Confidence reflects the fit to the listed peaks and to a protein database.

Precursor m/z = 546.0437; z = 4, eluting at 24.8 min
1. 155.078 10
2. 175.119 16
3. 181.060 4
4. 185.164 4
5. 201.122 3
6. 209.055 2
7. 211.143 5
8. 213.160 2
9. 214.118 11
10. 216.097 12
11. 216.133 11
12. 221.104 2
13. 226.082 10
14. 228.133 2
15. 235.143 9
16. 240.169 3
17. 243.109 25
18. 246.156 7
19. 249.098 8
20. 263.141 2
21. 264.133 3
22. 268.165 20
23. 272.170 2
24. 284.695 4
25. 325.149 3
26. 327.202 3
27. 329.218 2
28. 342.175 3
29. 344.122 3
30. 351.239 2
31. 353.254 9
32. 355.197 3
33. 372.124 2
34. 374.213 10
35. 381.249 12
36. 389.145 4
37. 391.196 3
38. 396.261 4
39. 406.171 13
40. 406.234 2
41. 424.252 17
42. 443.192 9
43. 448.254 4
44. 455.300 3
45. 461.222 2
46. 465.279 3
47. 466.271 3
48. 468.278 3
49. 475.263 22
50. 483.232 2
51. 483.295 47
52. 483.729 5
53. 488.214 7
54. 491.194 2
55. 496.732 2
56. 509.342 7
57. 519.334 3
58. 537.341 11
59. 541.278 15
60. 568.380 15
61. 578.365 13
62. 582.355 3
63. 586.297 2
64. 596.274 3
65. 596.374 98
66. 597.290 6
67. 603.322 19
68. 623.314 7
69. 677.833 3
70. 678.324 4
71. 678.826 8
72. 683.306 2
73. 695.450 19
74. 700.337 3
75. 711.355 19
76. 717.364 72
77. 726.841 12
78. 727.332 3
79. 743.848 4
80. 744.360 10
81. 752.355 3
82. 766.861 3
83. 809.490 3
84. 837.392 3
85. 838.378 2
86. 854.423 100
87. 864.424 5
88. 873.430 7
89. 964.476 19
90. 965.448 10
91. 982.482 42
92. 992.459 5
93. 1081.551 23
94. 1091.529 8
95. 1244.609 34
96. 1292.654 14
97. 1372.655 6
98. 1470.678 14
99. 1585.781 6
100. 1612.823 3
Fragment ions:
mz,ion
175.119,y1 +R
246.156,y2 +A
374.213,y3 +Q
475.263,y4 +T
603.322,y5 +Q
717.364,y6 +N
854.423,y7 +H
982.482,y8 +Q
1081.551,y9 +V
541.278,y9++
1244.609,y10 +Y
1372.655,y11 +Q
1585.781,y13 +VN
216.133,b2 +SK
483.295,b5 +GPL
596.374,b6 +I
695.450,b7 +V
809.490,b8 +N
586.297,y5-NH3
700.337,y6-NH3
837.392,y7-NH3
964.476,y8-H2O
965.448,y8-NH3
483.232,y8-NH3++
677.833,y11-H2O++
678.324,y11-NH3++
465.279,b5-H2O
466.271,b5-NH3
578.365,b6-H2O
455.300,a5
568.380,a6
185.164,internal IV-CO
211.143,internal PL
213.160,internal IV
214.118,internal VN
228.133,internal VQ
235.143,internal YV-CO
243.109,internal NQ
263.141,internal YV
268.165,internal GPL
327.202,internal IVN
342.175,internal VNQ
381.249,internal GPLI
391.196,internal QYV
396.261,internal KGPL
406.171,internal NQY
537.341,internal PLIVN
Plausible peptides:
1. SKGPLIVNQYVQHNQTQAR (prob. 99%)
Modifications: none | Elemental formula: C94H153N31O29 | Intensity explained: 72% | Bond coverage: 15 of 18 | Protein's organism: Sordaria macrospora

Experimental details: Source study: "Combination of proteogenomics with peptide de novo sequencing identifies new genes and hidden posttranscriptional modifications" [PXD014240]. Sample from Sordaria macrospora. Sample details: strain: R19027 (wild type); genotype: wild type; genome: PRJNA391581; material: mycelium; time: 7 days; medium: BMM liquid medium; method: trypsin digestion, pH 8. Protease for the digest: trypsin.